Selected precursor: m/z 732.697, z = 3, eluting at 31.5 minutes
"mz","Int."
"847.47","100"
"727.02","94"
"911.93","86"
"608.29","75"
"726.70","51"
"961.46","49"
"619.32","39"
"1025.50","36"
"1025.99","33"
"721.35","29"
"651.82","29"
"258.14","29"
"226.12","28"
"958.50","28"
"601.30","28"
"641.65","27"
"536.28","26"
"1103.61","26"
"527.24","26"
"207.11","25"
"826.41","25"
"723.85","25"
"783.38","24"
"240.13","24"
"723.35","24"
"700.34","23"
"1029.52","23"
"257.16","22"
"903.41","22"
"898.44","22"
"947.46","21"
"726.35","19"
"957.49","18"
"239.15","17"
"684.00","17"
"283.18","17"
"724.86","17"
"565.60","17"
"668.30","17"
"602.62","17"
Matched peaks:
* 257.16 = y2-H2O
* 258.14 = y2-NH3
* 726.35 = b11^2
* 726.70 = precursor-H2O^3
* 727.02 = precursor-NH3^3
* 783.38 = b12^2
* 903.41 = b14-NH3^2
* 911.93 = b14^2
* 961.46 = b15^2
* 1025.50 = b16^2
* 1025.99 = y16-NH3^2
Ranked matches:
1. QEELRRMEELHNQEVQK 0.90
Modified residues: none | Matched intensity: 37% | Bond coverage: 5 of 16 | Source protein: Non-POU domain-containing octamer-binding protein (Nono, Q99K48) | Protein positions: 322-338

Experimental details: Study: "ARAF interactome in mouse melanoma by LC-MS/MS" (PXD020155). Organism: Mus musculus. Conditions of this sample: strain: NRAS-mutated mouse melanoma cells; material: cultured melanoma cells; medium: HAM F-12 with 10% fetal bovine serum; extract: anti-ARAF immunoprecipitation, on-bead tryptic digest. Proteins were digested with trypsin. The measurements used Q Exactive HF-X as the mass spectrometer and HCD for fragmentation.